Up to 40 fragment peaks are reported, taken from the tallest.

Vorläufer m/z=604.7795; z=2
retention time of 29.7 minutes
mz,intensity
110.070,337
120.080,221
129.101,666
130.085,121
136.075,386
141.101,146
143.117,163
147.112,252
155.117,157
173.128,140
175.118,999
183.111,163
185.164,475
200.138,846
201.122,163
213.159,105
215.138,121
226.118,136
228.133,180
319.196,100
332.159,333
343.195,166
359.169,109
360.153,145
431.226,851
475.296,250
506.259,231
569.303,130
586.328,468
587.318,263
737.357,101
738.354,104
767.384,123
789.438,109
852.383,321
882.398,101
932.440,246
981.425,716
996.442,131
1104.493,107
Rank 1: NIEDM(+31.99)LANTR, probability 40%
Explained peaks: y1 (175.118); a2 (200.138); b2 (228.133); y6 (737.357); y7 (852.383); y8 (981.425)

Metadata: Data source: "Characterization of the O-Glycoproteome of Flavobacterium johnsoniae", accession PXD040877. Species: Flavobacterium johnsoniae UW101. The sample: strain: UW101; material: soluble fraction; extract: SDS-PAGE gel bands, trypsin digest. The proteins were cleaved with trypsin. Instrument: Orbitrap Fusion Lumos.